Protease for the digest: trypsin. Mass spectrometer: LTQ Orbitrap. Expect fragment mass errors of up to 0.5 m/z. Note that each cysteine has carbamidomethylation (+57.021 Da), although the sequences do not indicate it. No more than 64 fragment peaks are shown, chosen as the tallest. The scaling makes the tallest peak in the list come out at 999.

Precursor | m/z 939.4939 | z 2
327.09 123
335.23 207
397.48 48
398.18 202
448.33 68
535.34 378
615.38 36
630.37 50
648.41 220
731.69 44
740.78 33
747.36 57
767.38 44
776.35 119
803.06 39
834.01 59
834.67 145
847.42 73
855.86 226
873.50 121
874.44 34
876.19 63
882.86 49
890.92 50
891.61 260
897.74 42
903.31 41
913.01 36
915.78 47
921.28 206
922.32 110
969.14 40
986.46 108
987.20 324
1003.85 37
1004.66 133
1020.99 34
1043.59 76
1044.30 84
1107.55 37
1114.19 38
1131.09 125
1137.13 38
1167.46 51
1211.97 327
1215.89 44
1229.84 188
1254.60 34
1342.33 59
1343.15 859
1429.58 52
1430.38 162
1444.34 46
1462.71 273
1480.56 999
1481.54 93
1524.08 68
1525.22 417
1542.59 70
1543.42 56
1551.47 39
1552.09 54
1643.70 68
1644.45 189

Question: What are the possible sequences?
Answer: [Acetyl]-AAAAAPESYIGSVISLTSK 0.99

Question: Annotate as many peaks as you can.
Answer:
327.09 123 b4
335.23 207 y3
397.48 48 unassigned
398.18 202 b5
448.33 68 y4
535.34 378 y5
615.38 36 unassigned
630.37 50 y6-H2O
648.41 220 y6
731.69 44 unassigned
740.78 33 y14++
747.36 57 y7
767.38 44 unassigned
776.35 119 y15++
803.06 39 unassigned
834.01 59 unassigned
834.67 145 y8
847.42 73 y17++
855.86 226 unassigned
873.50 121 y9-H2O
874.44 34 unassigned
876.19 63 unassigned
882.86 49 y18++
890.92 50 unassigned
891.61 260 y9
897.74 42 unassigned
903.31 41 unassigned
913.01 36 unassigned
915.78 47 unassigned
921.28 206 unassigned
922.32 110 unassigned
969.14 40 unassigned
986.46 108 y10-H2O
987.20 324 b10
1003.85 37 unassigned
1004.66 133 y10
1020.99 34 unassigned
1043.59 76 unassigned
1044.30 84 b11
1107.55 37 unassigned
1114.19 38 unassigned
1131.09 125 unassigned
1137.13 38 unassigned
1167.46 51 y11
1211.97 327 unassigned
1215.89 44 unassigned
1229.84 188 unassigned
1254.60 34 y12
1342.33 59 unassigned
1343.15 859 unassigned
1429.58 52 unassigned
1430.38 162 unassigned
1444.34 46 unassigned
1462.71 273 y14-H2O
1480.56 999 y14
1481.54 93 y14 isotope
1524.08 68 unassigned
1525.22 417 unassigned
1542.59 70 unassigned
1543.42 56 unassigned
1551.47 39 unassigned
1552.09 54 unassigned
1643.70 68 unassigned
1644.45 189 unassigned